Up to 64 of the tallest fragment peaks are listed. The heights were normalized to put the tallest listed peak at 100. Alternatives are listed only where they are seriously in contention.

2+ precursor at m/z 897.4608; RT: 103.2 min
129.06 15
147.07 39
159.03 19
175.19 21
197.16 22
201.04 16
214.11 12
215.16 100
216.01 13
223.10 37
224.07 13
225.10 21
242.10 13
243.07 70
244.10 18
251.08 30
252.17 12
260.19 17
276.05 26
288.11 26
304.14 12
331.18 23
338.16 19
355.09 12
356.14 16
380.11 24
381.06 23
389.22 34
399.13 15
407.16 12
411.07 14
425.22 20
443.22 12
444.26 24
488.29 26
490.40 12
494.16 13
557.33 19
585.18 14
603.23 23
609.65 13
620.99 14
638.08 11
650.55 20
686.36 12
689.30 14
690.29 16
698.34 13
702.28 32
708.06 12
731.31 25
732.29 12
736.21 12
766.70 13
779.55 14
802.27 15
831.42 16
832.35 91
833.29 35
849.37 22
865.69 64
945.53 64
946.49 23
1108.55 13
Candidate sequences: {"EILSDQYLTQDVLEK": "99%"}
Intensity explained: 50% | Backbone bonds with an ion: 12 of 14 | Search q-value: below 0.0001 | Species: Mus musculus | Order not shown by the fragments: E1-I2, D5-Q6
Fragment assignments:
a2	215.16
y7	832.35
b2	243.07
y8	945.53
y1	147.07
y7 iso1	833.29
y3	389.22
y4	488.29
y2	276.05
y6	731.31
y5	603.23
y8 iso1	946.49
b7	849.37
b2-H2O	225.10
b4-H2O	425.22
b3-H2O	338.16
b3	356.14
b7-H2O	831.42
y1-H2O	129.06
y9	1108.55
b6	686.36
y6 iso1	732.29
b4	443.22

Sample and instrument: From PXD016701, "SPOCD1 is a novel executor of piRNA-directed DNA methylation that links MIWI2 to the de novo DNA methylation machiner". Species: Mus musculus. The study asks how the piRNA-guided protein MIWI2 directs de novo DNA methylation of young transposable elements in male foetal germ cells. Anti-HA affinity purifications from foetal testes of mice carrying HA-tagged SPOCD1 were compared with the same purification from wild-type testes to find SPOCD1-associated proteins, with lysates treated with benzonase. Sample conditions: material: foetal testis; time: embryonic day 16.5; genotype: Spocd1 HA-tagged (Spocd1HA/+); treatment: benzonase; extract: anti-HA immunoprecipitation. Digested with trypsin. Instrument: Orbitrap Fusion Lumos, HCD. Fragment masses are of low resolution, good to about 0.5 m/z.